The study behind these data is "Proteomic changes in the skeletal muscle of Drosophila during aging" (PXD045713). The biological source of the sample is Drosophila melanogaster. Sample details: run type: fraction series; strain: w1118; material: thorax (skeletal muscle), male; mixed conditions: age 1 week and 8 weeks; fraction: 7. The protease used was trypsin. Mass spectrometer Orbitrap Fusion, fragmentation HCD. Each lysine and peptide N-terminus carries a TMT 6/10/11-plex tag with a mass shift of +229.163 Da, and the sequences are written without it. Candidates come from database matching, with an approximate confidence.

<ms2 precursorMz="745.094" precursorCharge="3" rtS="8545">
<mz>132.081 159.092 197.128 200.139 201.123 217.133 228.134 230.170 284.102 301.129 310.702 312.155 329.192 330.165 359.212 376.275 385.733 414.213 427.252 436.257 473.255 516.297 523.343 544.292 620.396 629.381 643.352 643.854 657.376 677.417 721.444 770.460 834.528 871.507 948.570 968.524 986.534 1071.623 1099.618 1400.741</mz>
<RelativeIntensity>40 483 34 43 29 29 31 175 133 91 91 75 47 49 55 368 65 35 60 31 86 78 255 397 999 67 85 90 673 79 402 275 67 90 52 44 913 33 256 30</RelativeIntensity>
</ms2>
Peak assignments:
376.28	y1 +K
523.34	y2 +F
620.40	y3 +P
310.70	y3++
721.44	y4 +T
834.53	y5 +I
948.57	y6 +N
359.21	b1 +E
473.26	b2 +N
544.29	b3 +A
657.38	b4 +I
770.46	b5 +L
871.51	b6 +T
986.53	b7 +D
1099.62	b8 +I
968.52	b7-H2O
516.30	a3
629.38	a4
1071.62	a8
200.14	int NI-CO
228.13	int NI
301.13	int WN
312.16	int LTD-H2O
330.17	int LTD
414.21	int IWN
159.09	imm. W
230.17	cleaved tag
Candidates: {"ENAILTDIWNITPFK": "99%"}
Modifications: only the fixed ones; Theoretical neutral mass: 2232.2560 Da; Intensity explained: 89%; Source protein: LD10016p (Dmel\CG2004, Q9W3C3); Measured neutral mass: 2232.260 Da; Stretches of unproven order: none